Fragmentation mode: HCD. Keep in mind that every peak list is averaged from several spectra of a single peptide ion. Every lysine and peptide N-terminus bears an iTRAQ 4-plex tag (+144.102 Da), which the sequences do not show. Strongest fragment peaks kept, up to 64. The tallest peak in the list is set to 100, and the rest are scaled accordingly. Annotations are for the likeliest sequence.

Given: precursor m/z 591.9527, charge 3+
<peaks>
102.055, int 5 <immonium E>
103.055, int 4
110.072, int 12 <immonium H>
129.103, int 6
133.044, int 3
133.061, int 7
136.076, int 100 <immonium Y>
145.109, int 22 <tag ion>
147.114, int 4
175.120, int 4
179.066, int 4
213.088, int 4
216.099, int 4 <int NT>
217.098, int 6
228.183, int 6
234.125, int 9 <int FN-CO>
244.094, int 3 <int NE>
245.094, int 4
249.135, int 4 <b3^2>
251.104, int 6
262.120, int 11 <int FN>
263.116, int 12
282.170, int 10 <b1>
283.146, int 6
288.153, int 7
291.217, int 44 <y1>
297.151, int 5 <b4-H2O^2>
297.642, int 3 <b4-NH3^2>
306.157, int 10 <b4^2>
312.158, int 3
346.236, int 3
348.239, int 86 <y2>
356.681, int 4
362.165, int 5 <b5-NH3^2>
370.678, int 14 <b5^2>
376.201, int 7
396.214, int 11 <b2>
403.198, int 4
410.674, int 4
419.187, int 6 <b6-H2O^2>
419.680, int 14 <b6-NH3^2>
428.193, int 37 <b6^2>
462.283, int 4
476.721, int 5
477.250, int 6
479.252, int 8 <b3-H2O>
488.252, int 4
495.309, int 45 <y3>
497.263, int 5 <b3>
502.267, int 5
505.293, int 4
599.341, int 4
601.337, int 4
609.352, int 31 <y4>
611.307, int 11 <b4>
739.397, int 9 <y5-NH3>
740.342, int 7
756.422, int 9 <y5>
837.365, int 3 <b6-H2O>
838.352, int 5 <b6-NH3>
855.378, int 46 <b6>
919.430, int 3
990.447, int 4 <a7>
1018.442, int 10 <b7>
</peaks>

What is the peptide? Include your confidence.
HNTNEDYFNFGK
Estimated confidence: 99%
Could also be: none

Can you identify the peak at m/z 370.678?
You are looking at b5^2 at m/z 370.678, which corresponds to the first 5 residues (HNTNE), charge 2+.

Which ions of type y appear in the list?
y1, y2, y3, y4 and y5.

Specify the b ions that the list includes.
b1, b2, b3, b4, b5, b6 and b7.